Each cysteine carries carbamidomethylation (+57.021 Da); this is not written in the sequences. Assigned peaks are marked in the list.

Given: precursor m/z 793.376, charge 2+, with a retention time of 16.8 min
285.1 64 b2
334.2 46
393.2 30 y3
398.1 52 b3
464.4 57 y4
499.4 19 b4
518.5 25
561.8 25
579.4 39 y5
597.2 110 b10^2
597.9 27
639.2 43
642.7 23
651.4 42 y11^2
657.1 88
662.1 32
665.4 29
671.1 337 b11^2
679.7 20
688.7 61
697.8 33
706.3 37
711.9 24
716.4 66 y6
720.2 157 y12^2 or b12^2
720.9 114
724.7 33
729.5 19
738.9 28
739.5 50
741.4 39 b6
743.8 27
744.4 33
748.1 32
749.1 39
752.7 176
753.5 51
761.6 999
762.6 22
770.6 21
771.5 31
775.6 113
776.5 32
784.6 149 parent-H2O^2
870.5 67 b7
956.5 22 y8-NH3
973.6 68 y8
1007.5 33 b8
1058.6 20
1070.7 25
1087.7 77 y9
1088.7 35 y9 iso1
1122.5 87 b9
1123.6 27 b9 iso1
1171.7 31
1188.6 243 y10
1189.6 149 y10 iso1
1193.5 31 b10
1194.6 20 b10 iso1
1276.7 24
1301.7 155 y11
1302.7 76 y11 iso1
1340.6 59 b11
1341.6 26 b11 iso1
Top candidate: M[+15.9949]HITNQEHDAFVK, 99%
PTMs: oxidation on M1
Molecular formula: C68H104N20O22S
Calculated monoisotopic mass: 1584.7355 Da
Explained intensity: 49%
Bond coverage: 10 of 12
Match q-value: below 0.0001
Order not shown by the fragments: M1-H2, V12-K13

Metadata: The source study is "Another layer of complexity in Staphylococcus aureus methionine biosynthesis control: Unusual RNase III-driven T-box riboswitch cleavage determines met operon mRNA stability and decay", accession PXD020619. Species sampled: Staphylococcus aureus subsp. aureus str. Newman. Conditions of this sample: strain: Newman; material: cells; medium: chemically defined medium without methionine; treatment: methionine addition after methionine deprivation; dose: 10 mM methionine; time: 60 min after methionine addition; method: Orbitrap Elite, label-free. Protein cleavage by trypsin. How were the ions fragmented? By CID. MS2 resolution: low (0.5 m/z tolerance).